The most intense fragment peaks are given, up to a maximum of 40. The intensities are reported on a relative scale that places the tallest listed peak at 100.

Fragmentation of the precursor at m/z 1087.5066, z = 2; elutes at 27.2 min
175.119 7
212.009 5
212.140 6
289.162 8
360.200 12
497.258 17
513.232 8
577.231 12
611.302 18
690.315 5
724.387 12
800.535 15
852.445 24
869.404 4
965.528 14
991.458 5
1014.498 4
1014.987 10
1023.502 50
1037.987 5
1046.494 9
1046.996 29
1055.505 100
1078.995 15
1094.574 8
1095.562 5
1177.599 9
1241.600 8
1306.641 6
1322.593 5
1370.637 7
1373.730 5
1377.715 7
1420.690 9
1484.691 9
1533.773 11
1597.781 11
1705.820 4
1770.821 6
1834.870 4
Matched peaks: 175.119 (y1 +R), 289.162 (y2 +N), 360.200 (y3 +A), 497.258 (y4 +H), 611.302 (y5 +N), 724.387 (y6 +L), 852.445 (y7 +Q), 965.528 (y8 +I), 1094.574 (y9 +E), 1241.600 (y10 +M[Oxidation]), 1370.637 (y11 +E), 1484.691 (y12 +N), 1597.781 (y13 +L), 577.231 (b5), 690.315 (b6 +L), 1420.690 (y12-CH4SO), 1533.773 (y13-CH4SO), 1705.820 (y15-CH4SO), 1834.870 (y16-CH4SO), 212.140 (b2-CH4SO), 513.232 (b5-CH4SO), 869.404 (b8-CH4SO), 1055.505 (parent-CH4SO²⁺), 1078.995 (parent-NH3²⁺)
Putative peptide: KM[Oxidation]EGDLNEM[Oxidation]EIQLNHANR [confident]
Modified residues: oxidation on M2 and oxidation on M9 | Explained intensity: 66% | Order not fixed by the main ion series: K1-D5

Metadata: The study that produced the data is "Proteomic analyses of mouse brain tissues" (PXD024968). The sample material stems from Mus musculus. The proteins had been digested by trypsin. The fragmentation method was HCD, and the measurements were made on Q Exactive HF.